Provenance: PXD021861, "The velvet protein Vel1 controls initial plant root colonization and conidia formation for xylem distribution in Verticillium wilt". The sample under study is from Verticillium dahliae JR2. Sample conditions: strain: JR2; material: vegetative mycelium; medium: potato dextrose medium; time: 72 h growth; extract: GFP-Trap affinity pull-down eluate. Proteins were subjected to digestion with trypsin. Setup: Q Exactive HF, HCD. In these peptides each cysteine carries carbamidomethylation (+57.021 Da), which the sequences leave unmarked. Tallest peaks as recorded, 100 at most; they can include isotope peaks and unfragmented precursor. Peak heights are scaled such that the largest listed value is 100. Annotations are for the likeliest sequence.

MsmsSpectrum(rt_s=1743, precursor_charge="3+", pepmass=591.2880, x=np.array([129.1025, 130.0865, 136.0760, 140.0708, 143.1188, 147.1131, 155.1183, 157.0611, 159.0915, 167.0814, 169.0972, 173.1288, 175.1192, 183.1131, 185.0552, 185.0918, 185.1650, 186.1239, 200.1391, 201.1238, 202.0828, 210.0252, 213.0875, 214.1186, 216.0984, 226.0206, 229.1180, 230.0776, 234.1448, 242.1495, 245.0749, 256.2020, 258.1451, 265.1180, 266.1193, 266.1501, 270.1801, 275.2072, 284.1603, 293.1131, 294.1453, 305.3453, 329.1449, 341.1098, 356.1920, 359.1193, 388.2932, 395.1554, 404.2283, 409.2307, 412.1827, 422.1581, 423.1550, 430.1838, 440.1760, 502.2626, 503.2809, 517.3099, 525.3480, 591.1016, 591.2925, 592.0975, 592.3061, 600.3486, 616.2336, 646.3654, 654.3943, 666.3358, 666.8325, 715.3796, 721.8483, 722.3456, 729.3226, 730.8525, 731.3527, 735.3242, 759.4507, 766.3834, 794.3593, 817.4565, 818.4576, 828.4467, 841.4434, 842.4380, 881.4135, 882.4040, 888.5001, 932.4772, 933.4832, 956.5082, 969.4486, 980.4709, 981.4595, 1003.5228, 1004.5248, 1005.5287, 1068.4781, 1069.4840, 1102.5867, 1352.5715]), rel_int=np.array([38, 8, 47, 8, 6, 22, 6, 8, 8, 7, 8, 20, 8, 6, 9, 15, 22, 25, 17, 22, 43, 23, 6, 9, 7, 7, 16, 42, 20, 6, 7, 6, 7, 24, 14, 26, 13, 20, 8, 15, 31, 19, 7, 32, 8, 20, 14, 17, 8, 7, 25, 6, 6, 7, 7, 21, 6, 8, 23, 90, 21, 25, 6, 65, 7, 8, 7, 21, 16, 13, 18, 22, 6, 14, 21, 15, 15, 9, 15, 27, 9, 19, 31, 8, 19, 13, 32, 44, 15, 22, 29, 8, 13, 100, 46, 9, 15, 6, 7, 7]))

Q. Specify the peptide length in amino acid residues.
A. 15 amino acid residues.

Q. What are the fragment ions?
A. y1 147.1131, y2 275.2072, y3 388.2932, y4 525.3480, y5 654.3943, y6 817.4565, y6^2 409.2307, y7 932.4772, y8 1003.5228, y8^2 502.2626, y9 1102.5867, y11^2 666.3358, y12^2 730.8525, b2 213.0875, y1-H2O 129.1025, y1-NH3 130.0865, y12-H2O^2 721.8483, y12-NH3^2 722.3456, b3-H2O 294.1453, a2 185.0918, a3 284.1603, precursor^3 591.2925, internal-DNV 329.1449, internal-EDN-H2O 341.1098, internal-EDN 359.1193, imm(Y) 136.0760, y11^2+i 666.8325, y12^2+i 731.3527, y6+i 818.4576, y7+i 933.4832, y8+i 1004.5248, y8+2i 1005.5287

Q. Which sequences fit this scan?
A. [Gln->pyro-Glu]-QTVEDNVADYEHLKK, 99%

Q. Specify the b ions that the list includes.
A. b2.

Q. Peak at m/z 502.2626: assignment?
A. m/z: 502.2626 | Ion: y8^2 | Description: the last 8 residues (ADYEHLKK), charge 2+